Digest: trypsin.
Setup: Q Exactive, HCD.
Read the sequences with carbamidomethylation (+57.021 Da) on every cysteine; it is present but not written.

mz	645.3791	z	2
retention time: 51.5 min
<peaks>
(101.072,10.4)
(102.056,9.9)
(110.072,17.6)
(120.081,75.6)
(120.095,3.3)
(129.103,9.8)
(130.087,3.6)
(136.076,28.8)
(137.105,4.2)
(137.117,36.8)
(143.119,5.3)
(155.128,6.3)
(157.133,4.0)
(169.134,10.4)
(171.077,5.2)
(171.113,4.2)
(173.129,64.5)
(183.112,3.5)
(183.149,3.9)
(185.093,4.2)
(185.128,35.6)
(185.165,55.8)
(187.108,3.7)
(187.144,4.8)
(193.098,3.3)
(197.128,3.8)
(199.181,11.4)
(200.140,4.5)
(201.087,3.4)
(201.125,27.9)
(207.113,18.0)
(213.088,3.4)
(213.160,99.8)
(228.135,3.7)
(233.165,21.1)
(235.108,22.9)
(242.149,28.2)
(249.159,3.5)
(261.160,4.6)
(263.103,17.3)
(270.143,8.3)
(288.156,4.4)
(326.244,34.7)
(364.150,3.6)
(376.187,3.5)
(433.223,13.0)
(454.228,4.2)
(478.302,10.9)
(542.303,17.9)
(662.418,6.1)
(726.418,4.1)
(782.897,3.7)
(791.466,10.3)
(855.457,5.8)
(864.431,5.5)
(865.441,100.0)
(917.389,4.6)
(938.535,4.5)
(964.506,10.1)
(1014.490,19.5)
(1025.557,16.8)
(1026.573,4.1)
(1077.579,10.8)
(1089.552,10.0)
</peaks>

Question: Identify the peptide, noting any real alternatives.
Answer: IVIVPSLNPDGR(+10), firm

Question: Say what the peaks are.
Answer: y(8) 865.44 | b(2) 213.16 | a(2) 185.17 | y(1) 185.13 | b(3) 326.24 | y(2) 242.15 | y(8) 2+ 433.22 | y(10) 1077.58 | y(9) 964.51 | y(4) 454.23 | y(7)-NH3 2+ 376.19

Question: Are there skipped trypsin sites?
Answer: None.

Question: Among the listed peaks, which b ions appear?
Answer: b2 and b3.

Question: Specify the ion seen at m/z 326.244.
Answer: The ion at m/z 326.244 is b(3), corresponding to the first 3 residues (IVI), charge 1+.